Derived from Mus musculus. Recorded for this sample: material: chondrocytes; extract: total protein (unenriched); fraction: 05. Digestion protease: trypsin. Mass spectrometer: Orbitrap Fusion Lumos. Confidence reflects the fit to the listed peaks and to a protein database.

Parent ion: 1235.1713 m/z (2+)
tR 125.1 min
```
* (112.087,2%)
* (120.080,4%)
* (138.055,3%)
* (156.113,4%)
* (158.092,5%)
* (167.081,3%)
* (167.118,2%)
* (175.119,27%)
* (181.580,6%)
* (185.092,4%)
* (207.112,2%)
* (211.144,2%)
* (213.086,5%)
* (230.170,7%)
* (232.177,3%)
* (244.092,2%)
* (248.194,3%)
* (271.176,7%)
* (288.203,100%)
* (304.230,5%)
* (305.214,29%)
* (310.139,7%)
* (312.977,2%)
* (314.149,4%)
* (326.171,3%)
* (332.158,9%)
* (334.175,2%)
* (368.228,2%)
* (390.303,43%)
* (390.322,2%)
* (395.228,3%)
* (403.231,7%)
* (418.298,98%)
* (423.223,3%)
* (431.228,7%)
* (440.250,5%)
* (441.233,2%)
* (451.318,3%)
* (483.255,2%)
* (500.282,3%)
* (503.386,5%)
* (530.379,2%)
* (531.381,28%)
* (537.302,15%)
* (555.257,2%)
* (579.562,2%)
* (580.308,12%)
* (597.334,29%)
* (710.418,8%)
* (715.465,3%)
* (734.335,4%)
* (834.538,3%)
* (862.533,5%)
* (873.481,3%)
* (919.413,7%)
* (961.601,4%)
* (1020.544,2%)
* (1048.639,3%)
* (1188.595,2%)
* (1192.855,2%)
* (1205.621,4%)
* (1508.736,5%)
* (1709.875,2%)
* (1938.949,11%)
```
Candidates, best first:
- (+304.21)-LLPSFVSSENAFYLPPDLR	99%
Elemental formula: C110[13C]7H178N24[15N]2O32 | Theoretical neutral mass: 2468.3276 Da | Explained intensity: 85% | Bonds covered: 15 of 18 | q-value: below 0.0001 | Organism: Mus musculus | Observed mass: 2468.328 Da
Ion assignments: 175.119 y_1 | 288.203 y_2 | 403.231 y_3 | 500.282 y_4 | 597.334 y_5 | 710.418 y_6 | 873.481 y_7 | 1020.544 y_8 | 1205.621 y_10 | 1508.736 y_13 | 1938.949 y_17 | 418.298 b_1 | 531.381 b_2 | 715.465 b_4 | 862.533 b_5 | 961.601 b_6 | 1048.639 b_7 | 158.092 y_1-NH3 | 271.176 y_2-NH3 | 483.255 y_4-NH3 | 580.308 y_5-NH3 | 1188.595 y_10-NH3 | 390.303 a_1 | 503.386 a_2 | 834.538 a_5 | 167.081 int PS-H2O | 185.092 int PS | 211.144 int LP | 213.086 int PD | 244.092 int EN | 310.139 int PPD | 314.149 int PSF-H2O | 326.171 int PDL | 332.158 int PSF | 334.175 int SFV | 423.223 int LPPD | 431.228 int PSFV | 112.087 imm(R-NH3) | 120.080 imm(F) | 305.214 tag ion